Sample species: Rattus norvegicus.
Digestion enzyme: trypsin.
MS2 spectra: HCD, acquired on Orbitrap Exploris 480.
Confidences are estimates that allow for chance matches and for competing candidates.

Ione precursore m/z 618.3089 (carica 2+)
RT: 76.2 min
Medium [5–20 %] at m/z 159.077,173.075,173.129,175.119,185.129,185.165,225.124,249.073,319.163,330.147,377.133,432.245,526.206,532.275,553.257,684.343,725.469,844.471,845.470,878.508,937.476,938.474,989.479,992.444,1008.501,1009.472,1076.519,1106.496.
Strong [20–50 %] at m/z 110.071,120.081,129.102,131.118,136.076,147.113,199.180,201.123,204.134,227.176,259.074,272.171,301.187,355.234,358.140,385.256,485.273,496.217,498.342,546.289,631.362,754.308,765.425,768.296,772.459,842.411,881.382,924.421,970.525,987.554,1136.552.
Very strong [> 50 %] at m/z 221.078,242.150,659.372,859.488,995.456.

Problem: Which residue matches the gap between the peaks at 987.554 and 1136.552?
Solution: For a gap of 148.998, the match is cysteine (C) with methylthio (MMTS) blocking, with residue mass 148.997.

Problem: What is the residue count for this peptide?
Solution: It has 11 residues.

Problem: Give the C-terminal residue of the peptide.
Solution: K, that is, lysine.

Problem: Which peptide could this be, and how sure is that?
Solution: VC(+45.99)QSLINLDGK (prob. 99%)

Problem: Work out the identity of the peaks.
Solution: 147.113 (y(1)), 204.134 (y(2)), 319.163 (y(3)), 432.245 (y(4)), 546.289 (y(5)), 659.372 (y(6)), 772.459 (y(7)), 859.488 (y(8)), 987.554 (y(9)), 1136.552 (y(10)), 249.073 (b(2)), 377.133 (b(3)), 129.102 (y(1)-H2O), 970.525 (y(9)-NH3), 485.273 (y(9)-H2O(2+)), 221.078 (a(2))